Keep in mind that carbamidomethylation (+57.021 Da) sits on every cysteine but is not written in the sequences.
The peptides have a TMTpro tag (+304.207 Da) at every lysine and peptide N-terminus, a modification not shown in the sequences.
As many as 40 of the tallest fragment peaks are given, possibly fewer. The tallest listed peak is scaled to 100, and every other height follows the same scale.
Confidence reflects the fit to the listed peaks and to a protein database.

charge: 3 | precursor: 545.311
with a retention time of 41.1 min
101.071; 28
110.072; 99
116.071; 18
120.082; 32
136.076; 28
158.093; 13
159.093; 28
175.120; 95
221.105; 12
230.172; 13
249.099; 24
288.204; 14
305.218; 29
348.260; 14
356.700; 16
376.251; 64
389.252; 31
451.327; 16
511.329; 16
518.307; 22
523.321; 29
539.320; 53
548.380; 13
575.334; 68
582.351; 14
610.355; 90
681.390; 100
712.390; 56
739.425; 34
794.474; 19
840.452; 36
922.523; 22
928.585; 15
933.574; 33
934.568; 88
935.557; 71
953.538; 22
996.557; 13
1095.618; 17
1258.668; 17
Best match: AYAALQHWTIR [very high]
Elemental formula: C70[13C]7H117N19[15N]2O18 | Protein: Tumor necrosis factor receptor superfamily member 21 (Tnfrsf21, Q9EPU5) | Residues: 459-469 | Species: Mus musculus | Measured neutral mass: 1632.911 Da
Assignments:
101.071; 28 = Q immonium
110.072; 99 = H immonium
116.071; 18 = unknown
120.082; 32 = unknown
136.076; 28 = Y immonium
158.093; 13 = y1-17
159.093; 28 = W immonium
175.120; 95 = y1
221.105; 12 = unknown
230.172; 13 = unknown
249.099; 24 = unknown
288.204; 14 = y2
305.218; 29 = whole tag
348.260; 14 = a1
356.700; 16 = y5^2
376.251; 64 = b1
389.252; 31 = y3
451.327; 16 = unknown
511.329; 16 = a2
518.307; 22 = unknown
523.321; 29 = unknown
539.320; 53 = b2
548.380; 13 = unknown
575.334; 68 = y4
582.351; 14 = a3
610.355; 90 = b3
681.390; 100 = b4
712.390; 56 = y5
739.425; 34 = unknown
794.474; 19 = b5
840.452; 36 = y6
922.523; 22 = b6
928.585; 15 = unknown
933.574; 33 = unknown
934.568; 88 = unknown
935.557; 71 = unknown
953.538; 22 = y7
996.557; 13 = unknown
1095.618; 17 = y9
1258.668; 17 = y10

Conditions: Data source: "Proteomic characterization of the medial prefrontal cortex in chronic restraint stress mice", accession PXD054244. Origin (species): Mus musculus. Recorded for this sample: material: medial prefrontal cortex. Digest: trypsin. The measurements were made on Orbitrap Fusion Lumos.